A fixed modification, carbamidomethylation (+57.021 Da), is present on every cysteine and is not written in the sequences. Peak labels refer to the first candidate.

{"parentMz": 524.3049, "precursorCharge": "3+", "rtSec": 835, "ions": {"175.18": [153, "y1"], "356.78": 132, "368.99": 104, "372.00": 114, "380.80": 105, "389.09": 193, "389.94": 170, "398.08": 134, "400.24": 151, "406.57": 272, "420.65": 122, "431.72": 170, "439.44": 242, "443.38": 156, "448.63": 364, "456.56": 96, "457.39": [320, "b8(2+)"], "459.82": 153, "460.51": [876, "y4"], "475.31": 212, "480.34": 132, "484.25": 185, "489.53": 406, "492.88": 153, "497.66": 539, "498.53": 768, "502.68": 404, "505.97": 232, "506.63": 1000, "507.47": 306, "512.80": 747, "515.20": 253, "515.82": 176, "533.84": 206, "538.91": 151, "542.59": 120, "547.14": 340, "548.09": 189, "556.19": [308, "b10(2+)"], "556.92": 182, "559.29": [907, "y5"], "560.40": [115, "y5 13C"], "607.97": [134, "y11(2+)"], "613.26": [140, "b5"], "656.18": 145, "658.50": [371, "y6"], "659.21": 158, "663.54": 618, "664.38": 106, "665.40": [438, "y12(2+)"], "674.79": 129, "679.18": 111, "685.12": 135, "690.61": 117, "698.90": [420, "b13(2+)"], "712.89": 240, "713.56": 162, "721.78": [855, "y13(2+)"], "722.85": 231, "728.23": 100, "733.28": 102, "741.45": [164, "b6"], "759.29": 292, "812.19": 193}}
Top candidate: KLDKQQATVVAVDR
Confidence in the match: 99%
Mods: none | Chemical formula: C67H119N21O22 | Calculated monoisotopic mass: 1569.8839 Da | Precursor mass error: +5.7 ppm | Matched intensity: 30% | Neutral mass: 1569.893 Da | Residues whose order the peaks leave open: K4-Q5, A7-T8, A11-D13

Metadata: Sample source (organism): Trichococcus patagoniensis. Sample conditions: strain: DSM 18806T; material: cells; treatment: growth at 0 °C; extract: French press lysate, in-gel tryptic digest; fraction: gel slice b. The proteins were cleaved with trypsin. Spectra were acquired by CID fragmentation; the instrument was LTQ Orbitrap. Fragment tolerance: 0.5 m/z.